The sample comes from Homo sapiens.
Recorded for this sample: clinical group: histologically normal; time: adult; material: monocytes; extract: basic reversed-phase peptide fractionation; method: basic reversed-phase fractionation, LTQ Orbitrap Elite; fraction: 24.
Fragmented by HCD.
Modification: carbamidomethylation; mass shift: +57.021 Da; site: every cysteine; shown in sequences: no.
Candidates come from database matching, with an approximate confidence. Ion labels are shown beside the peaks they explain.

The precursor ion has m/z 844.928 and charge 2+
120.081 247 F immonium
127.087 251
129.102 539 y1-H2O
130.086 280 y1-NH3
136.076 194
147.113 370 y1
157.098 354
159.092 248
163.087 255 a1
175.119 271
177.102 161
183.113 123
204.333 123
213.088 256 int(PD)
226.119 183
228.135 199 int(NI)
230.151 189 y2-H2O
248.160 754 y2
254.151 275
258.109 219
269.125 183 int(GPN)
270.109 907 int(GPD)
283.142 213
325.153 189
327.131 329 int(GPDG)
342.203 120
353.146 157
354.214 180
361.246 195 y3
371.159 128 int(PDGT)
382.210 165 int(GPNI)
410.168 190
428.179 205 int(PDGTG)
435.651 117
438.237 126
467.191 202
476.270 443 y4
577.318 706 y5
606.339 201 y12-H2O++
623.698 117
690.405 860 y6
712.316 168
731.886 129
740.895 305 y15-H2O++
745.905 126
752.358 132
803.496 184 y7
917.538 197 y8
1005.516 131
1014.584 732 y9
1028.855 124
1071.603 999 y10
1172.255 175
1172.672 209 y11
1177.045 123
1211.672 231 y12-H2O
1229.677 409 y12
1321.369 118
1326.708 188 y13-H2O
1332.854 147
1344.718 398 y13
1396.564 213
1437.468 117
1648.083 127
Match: [Carbamyl]-FGPDGTGPNILTDITK - 0.99
Mods: carbamylation on the N-terminus
Formula: C74H117N19O26
Calculated mass: 1687.8417 Da
Share of listed intensity explained: 66%
Measured neutral mass: 1687.841 Da